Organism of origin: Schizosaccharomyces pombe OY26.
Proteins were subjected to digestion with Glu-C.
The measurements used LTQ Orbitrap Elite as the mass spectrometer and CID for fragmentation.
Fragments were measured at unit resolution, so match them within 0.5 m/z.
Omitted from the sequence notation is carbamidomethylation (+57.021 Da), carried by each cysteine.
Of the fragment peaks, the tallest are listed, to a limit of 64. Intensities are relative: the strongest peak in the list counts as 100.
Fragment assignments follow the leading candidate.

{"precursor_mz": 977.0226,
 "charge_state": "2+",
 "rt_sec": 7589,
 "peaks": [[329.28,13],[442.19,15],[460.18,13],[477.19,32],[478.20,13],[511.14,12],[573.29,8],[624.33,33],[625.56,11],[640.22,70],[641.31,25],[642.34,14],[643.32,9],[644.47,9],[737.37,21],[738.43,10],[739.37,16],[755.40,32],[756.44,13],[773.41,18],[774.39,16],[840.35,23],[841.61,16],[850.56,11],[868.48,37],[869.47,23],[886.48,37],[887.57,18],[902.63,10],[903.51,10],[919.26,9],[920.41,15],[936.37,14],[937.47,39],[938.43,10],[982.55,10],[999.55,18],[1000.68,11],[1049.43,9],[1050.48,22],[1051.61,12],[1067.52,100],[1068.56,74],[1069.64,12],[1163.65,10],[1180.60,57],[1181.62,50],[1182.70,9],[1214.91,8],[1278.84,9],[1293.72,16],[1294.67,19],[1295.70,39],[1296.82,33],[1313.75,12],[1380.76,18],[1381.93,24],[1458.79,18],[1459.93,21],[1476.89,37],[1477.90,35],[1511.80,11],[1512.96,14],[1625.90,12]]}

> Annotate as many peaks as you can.
477.19 y4 | 640.22 y5 | 739.37 y6 | 840.35 y7 | 1067.52 y9 | 1180.60 y10 | 1293.72 y11 | 1380.76 y12 | 1511.80 y13 | 920.41 y16++ | 329.28 b3 | 442.19 b4 | 573.29 b5 | 773.41 b7 | 886.48 b8 | 999.55 b9 | 1313.75 b12 | 1476.89 b13 | 460.18 y4-NH3 | 1050.48 y9-NH3 | 755.40 b7-H2O | 868.48 b8-H2O | 982.55 b9-NH3 | 1295.70 b12-H2O | 1458.79 b13-H2O | 478.20 y4 M+1 | 641.31 y5 M+1 | 887.57 b8 M+1 | 1000.68 b9 M+1 | 1051.61 y9-NH3 M+1 | 1068.56 y9 M+1 | 1181.62 y10 M+1 | 1296.82 b12-H2O M+1 | 1477.90 b13 M+1

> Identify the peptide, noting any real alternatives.
ISQLMSLIINTVYSNKE (99%)

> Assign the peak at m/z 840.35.
For m/z 840.35, the assignment is y7: the last 7 residues (TVYSNKE), charge 1+.

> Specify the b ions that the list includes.
b3, b4, b5, b7, b8, b9, b12 and b13.

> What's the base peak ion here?
At m/z 1067.52: y9, corresponding to the last 9 residues (INTVYSNKE), charge 1+.